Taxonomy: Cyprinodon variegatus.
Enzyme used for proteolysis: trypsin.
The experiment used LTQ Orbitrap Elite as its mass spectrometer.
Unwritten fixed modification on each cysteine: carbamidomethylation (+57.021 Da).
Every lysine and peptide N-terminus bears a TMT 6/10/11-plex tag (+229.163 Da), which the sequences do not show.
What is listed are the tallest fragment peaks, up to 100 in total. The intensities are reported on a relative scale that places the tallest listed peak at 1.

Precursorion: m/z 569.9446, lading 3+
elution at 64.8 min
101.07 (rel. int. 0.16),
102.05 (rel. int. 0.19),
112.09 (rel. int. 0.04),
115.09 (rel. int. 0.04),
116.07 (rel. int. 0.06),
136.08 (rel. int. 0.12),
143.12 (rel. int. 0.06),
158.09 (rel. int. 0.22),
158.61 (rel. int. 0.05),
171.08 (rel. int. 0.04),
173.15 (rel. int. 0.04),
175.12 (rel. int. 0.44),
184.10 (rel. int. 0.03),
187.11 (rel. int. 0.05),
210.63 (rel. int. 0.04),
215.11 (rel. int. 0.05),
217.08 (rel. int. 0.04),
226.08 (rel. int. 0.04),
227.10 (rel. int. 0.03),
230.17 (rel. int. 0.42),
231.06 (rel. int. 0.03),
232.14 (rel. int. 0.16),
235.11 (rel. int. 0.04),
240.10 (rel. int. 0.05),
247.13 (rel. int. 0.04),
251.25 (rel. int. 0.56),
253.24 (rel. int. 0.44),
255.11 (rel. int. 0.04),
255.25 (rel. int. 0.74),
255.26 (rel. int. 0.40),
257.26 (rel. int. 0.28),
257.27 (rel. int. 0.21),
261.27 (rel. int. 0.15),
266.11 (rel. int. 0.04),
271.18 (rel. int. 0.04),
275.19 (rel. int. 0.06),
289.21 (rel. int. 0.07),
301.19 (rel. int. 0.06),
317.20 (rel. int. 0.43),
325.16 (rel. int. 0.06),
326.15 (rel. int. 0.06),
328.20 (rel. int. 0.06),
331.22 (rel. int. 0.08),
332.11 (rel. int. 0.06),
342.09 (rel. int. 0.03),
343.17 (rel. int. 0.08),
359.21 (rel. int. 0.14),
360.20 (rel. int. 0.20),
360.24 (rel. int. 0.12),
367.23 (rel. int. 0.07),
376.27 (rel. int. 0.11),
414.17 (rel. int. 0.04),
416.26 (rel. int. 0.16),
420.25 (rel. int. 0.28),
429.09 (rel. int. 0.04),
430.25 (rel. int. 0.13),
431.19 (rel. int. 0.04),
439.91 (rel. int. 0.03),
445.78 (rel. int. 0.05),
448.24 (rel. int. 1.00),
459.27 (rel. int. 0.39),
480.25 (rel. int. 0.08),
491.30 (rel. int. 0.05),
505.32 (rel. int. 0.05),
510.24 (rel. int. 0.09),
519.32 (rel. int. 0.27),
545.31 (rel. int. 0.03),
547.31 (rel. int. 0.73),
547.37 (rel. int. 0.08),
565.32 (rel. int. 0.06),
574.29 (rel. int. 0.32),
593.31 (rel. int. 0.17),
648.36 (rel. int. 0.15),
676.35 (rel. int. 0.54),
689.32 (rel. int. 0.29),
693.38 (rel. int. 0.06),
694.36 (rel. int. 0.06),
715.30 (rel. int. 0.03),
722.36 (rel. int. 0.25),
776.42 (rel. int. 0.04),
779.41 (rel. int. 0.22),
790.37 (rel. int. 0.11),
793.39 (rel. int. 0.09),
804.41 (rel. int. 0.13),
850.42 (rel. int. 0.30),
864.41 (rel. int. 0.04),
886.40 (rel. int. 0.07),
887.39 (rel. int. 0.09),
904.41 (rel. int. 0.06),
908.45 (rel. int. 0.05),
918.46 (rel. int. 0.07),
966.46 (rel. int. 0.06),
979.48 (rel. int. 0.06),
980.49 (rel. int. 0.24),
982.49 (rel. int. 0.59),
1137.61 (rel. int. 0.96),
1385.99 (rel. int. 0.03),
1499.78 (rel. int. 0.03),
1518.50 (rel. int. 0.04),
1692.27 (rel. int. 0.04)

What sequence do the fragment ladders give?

The neutral mass of the precursor (m/z 569.9446, 3+) is 1706.812 Da.

Beginning at water plus a proton (19.018), read the y ions from the C-terminus:
y1 175.12: +156.10 = R
y2 232.14: +57.02 = G
y3 360.20: +128.06 = Q
y4 459.27: +99.07 = V
y5 574.29: +115.02 = D
y6 689.32: +115.03 = D
y7 790.37: +101.05 = T
y8 904.41: +114.04 = N
End of the y ladder to MH+: 803.41 = a stretch of undetermined residues

b ladder, read from the N-terminal end, beginning with a proton (1.007):
b1 317.20: +316.19 = S with the terminal +229.16
b2 448.24: +131.04 = M
b3 547.31: +99.07 = V
b4 676.35: +129.04 = E
b5 804.41: +128.06 = Q
b6 918.46: +114.05 = N

Assigned peptide SMVEQNTDDVQGR, theoretical mass 1706.810 Da.

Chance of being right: 0.99
Ion assignments: 175.12 [y1 +R]; 232.14 [y2 +G]; 360.20 [y3 +Q]; 459.27 [y4 +V]; 574.29 [y5 +D]; 689.32 [y6 +D]; 790.37 [y7 +T]; 904.41 [y8 +N]; 317.20 [b1 +S]; 448.24 [b2 +M]; 547.31 [b3 +V]; 676.35 [b4 +E]; 804.41 [b5 +Q]; 918.46 [b6 +N]; 158.09 [y1-NH3]; 215.11 [y2-NH3]; 343.17 [y3-NH3]; 886.40 [y8-H2O]; 887.39 [y8-NH3]; 289.21 [a1]; 420.25 [a2]; 519.32 [a3]; 648.36 [a4]; 776.42 [a5]; 332.11 [int(TDD)]; 101.07 [Q immonium]; 102.05 [E immonium]; 112.09 [R-NH3 immonium]; 230.17 [intact tag]